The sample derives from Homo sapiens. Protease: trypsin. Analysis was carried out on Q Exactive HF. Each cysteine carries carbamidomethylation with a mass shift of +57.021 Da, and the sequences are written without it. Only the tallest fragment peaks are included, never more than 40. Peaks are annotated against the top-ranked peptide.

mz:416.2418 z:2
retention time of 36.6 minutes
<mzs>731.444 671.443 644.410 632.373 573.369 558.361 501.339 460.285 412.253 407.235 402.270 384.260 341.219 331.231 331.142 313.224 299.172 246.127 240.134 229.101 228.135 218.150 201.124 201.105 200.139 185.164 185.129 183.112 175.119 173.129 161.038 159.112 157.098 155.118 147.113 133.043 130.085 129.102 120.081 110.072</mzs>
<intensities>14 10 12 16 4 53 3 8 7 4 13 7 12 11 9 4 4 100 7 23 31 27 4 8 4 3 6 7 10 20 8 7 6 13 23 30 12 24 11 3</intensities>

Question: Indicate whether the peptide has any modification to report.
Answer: No, nothing to report.

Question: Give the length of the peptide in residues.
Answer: Number of residues: 8.

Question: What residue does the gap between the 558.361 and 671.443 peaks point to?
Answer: Difference 113.082, in line with leucine or isoleucine (L/I) (residue mass 113.084).

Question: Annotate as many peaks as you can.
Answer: y(1) +K at 147.113, y(2) +A at 218.150, y(3) +L at 331.231, y(4) +A at 402.270, y(5) +V at 501.339, y(6) +G at 558.361, y(7) +L at 671.443, b(3) +CLG at 331.142, y(1)-H2O at 129.102, y(1)-NH3 at 130.085, y(2)-H2O at 200.139, y(2)-NH3 at 201.124, y(3)-H2O at 313.224, y(4)-H2O at 384.260, a(1) at 133.043, a(2) at 246.127, p-H2O²⁺ at 407.235, GV internal at 157.098, AL internal at 185.129, GVA internal at 228.135, LGVA internal at 341.219

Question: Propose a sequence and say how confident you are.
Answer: CLGVALAK
Chance of being right: 99%

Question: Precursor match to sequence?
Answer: The calculated m/z comes out at 416.2415, for an error of +0.8 ppm.

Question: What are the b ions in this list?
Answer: b3.

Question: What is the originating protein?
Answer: Enoyl-CoA hydratase domain-containing protein 2, mitochondrial (ECHDC2, Q86YB7), residues 180 to 187.

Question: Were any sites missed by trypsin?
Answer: Zero.